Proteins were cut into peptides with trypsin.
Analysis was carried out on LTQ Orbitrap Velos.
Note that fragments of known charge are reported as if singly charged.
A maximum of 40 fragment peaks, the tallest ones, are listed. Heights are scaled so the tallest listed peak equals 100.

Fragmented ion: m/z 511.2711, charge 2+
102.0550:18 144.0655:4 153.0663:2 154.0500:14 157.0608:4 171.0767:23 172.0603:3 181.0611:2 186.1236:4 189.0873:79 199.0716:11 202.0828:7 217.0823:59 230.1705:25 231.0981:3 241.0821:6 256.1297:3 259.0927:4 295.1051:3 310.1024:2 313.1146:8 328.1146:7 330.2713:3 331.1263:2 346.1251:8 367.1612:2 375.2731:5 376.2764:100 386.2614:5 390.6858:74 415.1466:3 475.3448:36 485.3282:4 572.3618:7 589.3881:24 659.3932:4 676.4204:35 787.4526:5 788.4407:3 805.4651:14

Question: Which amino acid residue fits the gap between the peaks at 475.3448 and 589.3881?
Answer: Here the gap is 114.0433, a match for asparagine (N) with its residue mass of 114.0429.

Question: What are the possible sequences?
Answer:
- SEESNVK(tmt), probability 0.99

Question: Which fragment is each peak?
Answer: 102.0550 -> E immonium, 189.0873 -> a2, 199.0716 -> b2-H2O, 202.0828 -> internal-SN, 217.0823 -> b2, 230.1705 -> whole tag, 231.0981 -> internal-EE-CO, 241.0821 -> internal-EE-H2O, 259.0927 -> internal-EE, 313.1146 -> internal-ESN-H2O, 328.1146 -> b3-H2O, 331.1263 -> internal-ESN, 346.1251 -> b3, 376.2764 -> y1, 415.1466 -> b4-H2O, 475.3448 -> y2, 572.3618 -> y3-NH3, 589.3881 -> y3, 659.3932 -> y4-NH3, 676.4204 -> y4, 787.4526 -> y5-H2O, 788.4407 -> y5-NH3, 805.4651 -> y5

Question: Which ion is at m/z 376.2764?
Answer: The ion y1 accounts for m/z 376.2764: the last residue (K), charge 1+.